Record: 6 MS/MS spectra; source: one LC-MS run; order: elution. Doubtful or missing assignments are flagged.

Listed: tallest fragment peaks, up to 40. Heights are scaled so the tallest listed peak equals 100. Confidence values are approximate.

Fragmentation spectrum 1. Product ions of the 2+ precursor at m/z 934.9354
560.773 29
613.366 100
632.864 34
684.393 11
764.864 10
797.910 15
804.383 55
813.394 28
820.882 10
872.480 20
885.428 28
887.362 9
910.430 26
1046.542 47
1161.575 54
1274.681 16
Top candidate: SAAPS(ph)TLDSSSTAPAQLGK, tentative, 45%; or S(ph)AAPSTLDSSSTAPAQLGK, speculative, 30%; or SAAPST(ph)LDSSSTAPAQLGK, speculative, 10%
Positional isomers that this scan does not fully resolve.
Marked peaks (best match):
| m/z | ion |
|---|---|
| 613.366 | y6 |
| 1161.575 | y12 |
| 1046.542 | y11 |
| 872.480 | y9 |
| 684.393 | y7 |

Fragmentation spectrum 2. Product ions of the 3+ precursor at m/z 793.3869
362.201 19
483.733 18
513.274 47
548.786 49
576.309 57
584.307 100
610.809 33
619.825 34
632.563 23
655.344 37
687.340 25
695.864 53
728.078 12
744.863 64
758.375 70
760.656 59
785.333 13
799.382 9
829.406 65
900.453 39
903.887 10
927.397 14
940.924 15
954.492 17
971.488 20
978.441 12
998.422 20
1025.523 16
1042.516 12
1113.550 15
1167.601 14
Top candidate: DKLAQQQAAAAAAAAAAAS(ph)QQGSAK, good, 85%
Error: +0.1 ppm
Marked peaks:
| m/z | ion |
|---|---|
| 584.307 | b12++ |
| 758.375 | y8-H3PO4 |
| 829.406 | y9-H3PO4 |
| 548.786 | b11++ |
| 513.274 | b10++ |
| 900.453 | y10-H3PO4 |
| 655.344 | b14++ |
| 619.825 | b13++ |
| 610.809 | b13-H2O++ |
| 687.340 | y7-H3PO4 |
| 971.488 | y11-H3PO4 |
| 998.422 | y10 |
| 362.201 | y4 |
| 954.492 | b9 |
| 1025.523 | b10 |
| 1113.550 | y13-H3PO4 |
| 1167.601 | b12 |
| 927.397 | y9 |
| 1042.516 | y12-H3PO4 |

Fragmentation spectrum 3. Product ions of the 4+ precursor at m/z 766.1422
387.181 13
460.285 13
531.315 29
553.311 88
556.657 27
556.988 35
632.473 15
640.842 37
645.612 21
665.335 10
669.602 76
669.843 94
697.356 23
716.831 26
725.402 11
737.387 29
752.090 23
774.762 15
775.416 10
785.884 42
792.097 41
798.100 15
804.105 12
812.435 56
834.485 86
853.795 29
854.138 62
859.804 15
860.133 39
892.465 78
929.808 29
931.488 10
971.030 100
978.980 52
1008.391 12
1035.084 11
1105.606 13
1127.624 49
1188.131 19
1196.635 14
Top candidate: SGLEPASS(ph)PSKGSEPRPLVPPVSGHATIAR, tentative, 60%; or SGLEPAS(ph)SPSKGSEPRPLVPPVSGHATIAR, speculative, 15%; or SGLEPASSPS(ph)KGSEPRPLVPPVSGHATIAR, speculative, 10%
Positional isomers that this scan does not fully resolve.
Marked peaks (best match):
| m/z | ion |
|---|---|
| 971.030 | y19++ |
| 553.311 | y11++ |
| 834.485 | y16++ |
| 892.465 | y26+++ |
| 812.435 | y8 |
| 978.980 | b19++ |
| 556.988 | y16+++ 13C |
| 531.315 | y5 |
| 556.657 | y16+++ |
| 460.285 | y4 |
| 387.181 | b4 |
| 1105.606 | y11 |
| 1035.084 | y20++ |
| 725.402 | y7 |

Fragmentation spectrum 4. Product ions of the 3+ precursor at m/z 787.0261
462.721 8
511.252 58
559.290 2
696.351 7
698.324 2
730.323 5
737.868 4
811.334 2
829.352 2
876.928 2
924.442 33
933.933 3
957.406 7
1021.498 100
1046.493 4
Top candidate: VAPQNDS(ph)FGTQLPPMHQQQR, speculative, 35%; or VAPQNDSFGT(ph)QLPPMHQQQR, speculative, 25%
Positional isomers that this scan does not fully resolve.
Marked peaks (best match):
| m/z | ion |
|---|---|
| 1021.498 | y8 |
| 511.252 | y8++ |
| 924.442 | y7 |
| 462.721 | y7++ |
| 696.351 | y5 |
| 730.323 | y18+++ |
| 559.290 | y4 |

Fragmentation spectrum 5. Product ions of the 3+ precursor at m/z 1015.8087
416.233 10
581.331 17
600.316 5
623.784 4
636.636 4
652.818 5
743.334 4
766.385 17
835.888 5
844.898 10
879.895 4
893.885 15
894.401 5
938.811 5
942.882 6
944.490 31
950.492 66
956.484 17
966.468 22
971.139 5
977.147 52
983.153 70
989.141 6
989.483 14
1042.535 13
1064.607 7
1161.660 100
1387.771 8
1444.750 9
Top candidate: SATRPSPS(ph)PERS(ph)STGPEPPAPTPLLAER, speculative, 35%; or SATRPSPS(ph)PERSS(ph)TGPEPPAPTPLLAER, speculative, 30%; or SATRPSPS(ph)PERSST(ph)GPEPPAPTPLLAER, speculative, 15%
Positional isomers that this scan does not fully resolve.
Marked peaks (best match):
| m/z | ion |
|---|---|
| 1161.660 | y11 |
| 983.153 | p-H3PO4+++ |
| 581.331 | y11++ |
| 766.385 | b8-H3PO4 |
| 893.885 | b17-H3PO4++ |
| 1042.535 | y20-H3PO4++ |
| 416.233 | b4 |
| 1387.771 | y13 |
| 1064.607 | y10 |
| 942.882 | b17++ |
| 600.316 | b6 |
| 623.784 | b11++ |

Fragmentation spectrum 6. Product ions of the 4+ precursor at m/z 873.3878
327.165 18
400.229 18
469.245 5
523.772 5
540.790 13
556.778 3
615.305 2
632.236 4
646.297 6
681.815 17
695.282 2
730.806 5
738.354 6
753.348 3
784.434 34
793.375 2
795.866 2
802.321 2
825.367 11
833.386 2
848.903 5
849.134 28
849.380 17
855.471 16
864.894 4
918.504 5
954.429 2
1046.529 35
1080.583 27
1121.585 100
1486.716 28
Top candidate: (ac)-AAAAAAGSGT(ph)PREEEGPAGEAAAS(ph)QPQAPTSVPGAR, speculative, 30%; or (ac)-AAAAAAGS(ph)GTPREEEGPAGEAAAS(ph)QPQAPTSVPGAR, speculative, 15%; or (ac)-AAAAAAGS(ph)GT(ph)PREEEGPAGEAAASQPQAPTSVPGAR, speculative, 10%
Positional isomers that this scan does not fully resolve.
Marked peaks (best match):
| m/z | ion |
|---|---|
| 784.434 | y8 |
| 1080.583 | y11 |
| 327.165 | b4 |
| 400.229 | y4 |
| 855.471 | y9 |
| 540.790 | y11++ |
| 848.903 | p-H3PO4++++ |
| 469.245 | b6 |
| 753.348 | b10-H3PO4 |

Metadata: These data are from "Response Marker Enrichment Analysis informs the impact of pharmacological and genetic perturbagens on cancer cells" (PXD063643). Taxon: Homo sapiens. This study builds and validates an enrichment method, Response Marker Enrichment Analysis, for inferring the effects of drugs on cancer cells from proteomics data. In this phosphoproteomics set, three acute myeloid leukaemia cell lines (P31/FUJ, MV4-11, HL-60) were treated with cytarabine for 2, 6 or 24 hours or left as controls, in triplicate, to build compound activity marker signatures. Sample details: strain: HL-60; material: acute myeloid leukaemia cell line cells; health: acute myeloid leukaemia; treatment: cytarabine; dose: 2 µM; time: 6 h; extract: phosphopeptide enrichment (TiO2). The protease used was trypsin. The mass spectrometer was Q Exactive.